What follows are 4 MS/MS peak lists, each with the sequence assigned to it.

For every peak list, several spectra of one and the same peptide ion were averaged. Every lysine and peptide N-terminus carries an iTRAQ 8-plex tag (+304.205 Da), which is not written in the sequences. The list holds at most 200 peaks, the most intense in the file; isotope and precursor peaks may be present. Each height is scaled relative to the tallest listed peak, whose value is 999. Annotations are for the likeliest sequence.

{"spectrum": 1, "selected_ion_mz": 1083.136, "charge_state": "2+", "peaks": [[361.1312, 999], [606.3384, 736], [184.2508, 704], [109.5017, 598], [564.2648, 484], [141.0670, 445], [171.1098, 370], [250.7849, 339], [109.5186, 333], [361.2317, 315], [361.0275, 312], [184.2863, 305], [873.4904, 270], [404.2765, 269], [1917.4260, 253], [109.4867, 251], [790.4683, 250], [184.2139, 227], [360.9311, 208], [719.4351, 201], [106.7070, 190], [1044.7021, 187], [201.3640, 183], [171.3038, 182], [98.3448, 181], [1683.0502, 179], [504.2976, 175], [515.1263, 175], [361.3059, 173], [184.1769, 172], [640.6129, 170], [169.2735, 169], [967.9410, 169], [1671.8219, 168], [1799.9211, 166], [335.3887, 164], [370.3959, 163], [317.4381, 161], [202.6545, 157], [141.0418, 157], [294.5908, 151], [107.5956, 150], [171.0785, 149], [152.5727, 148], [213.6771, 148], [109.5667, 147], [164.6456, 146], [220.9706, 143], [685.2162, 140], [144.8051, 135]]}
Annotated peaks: b(1) +V 404.2765, b(3) +SD 606.3384, b(4) +I 719.4351, b(5) +A 790.4683, b(6)-H2O 873.4904
Match: VSDIATVLQPGDTLK
ID confidence: 90%
Modified residues: only the fixed ones
Calculated mass: 2164.2565 Da

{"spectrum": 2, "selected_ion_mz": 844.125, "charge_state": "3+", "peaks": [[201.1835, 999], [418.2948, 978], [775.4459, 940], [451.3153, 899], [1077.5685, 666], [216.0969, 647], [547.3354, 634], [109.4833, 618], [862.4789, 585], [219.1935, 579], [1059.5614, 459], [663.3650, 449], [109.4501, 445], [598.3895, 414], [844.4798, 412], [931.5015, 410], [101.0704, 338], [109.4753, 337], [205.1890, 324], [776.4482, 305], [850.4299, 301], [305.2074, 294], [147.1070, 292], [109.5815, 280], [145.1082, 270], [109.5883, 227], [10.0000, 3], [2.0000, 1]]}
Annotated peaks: y(1) +K 451.3153, y(2) +F 598.3895, b(1) +I 418.2948, b(2) +E 547.3354, b(4) +DL 775.4459, b(5) +S 862.4789, b(7) +SQ 1077.5685, b(6)-H2O 931.5015, b(7)-H2O 1059.5614, internal SQ 216.0969, imm(Q) 101.0704, intact tag 305.2074, b(4) iso1 776.4482
Match: IEDLSSQLQSQAAEQFK
ID confidence: 85%
Modified residues: only the fixed ones
Calculated mass: 2529.3536 Da

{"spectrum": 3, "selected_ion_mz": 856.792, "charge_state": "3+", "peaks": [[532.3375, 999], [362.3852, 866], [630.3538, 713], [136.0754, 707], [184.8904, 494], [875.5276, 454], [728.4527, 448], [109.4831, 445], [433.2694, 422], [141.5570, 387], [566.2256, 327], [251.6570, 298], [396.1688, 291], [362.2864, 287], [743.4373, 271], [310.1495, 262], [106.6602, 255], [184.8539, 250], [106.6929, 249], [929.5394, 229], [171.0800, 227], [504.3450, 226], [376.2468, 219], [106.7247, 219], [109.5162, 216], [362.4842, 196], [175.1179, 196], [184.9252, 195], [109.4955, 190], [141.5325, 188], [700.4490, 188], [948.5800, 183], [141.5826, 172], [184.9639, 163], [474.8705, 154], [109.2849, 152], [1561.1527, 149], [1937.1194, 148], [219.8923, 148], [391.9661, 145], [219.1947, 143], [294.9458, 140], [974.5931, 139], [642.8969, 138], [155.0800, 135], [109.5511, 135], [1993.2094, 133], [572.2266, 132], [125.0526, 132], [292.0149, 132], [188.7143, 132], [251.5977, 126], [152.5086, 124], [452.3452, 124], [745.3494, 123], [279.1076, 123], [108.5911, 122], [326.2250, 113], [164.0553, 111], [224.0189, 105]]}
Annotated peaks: y(1) +R 175.1179, y(6) 630.3538, y(7) +I 743.4373, y(9) +SV 929.5394, b(1) +A 376.2468, b(2) +G 433.2694, b(3) +V 532.3375, b(5) +PV 728.4527, b(6) +F 875.5276, b(7) +V 974.5931, a(3) 504.3450, imm(Y) 136.0754
Match: AGVPVFVYSGDQDSVIPLTGSR
ID confidence: 90%
Modified residues: only the fixed ones
Calculated mass: 2567.3538 Da

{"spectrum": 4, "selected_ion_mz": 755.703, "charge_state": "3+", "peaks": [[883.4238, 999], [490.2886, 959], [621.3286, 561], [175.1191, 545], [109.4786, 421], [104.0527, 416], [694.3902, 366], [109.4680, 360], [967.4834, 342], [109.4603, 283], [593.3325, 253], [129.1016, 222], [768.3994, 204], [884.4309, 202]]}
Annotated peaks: y(1) +R 175.1191, y(6) 694.3902, y(9) +GSE 967.4834, b(2) +GQ 490.2886, b(3) +M 621.3286, b(4) +F 768.3994, b(5) +D 883.4238, a(3) 593.3325, imm(M) 104.0527, b(5) iso1 884.4309
Match: GQMFDMQGVGSEGTTFLR
ID confidence: 90%
Modified residues: only the fixed ones
Calculated mass: 2264.0872 Da

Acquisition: The sample originates from Arabidopsis thaliana. How were the ions fragmented? By HCD.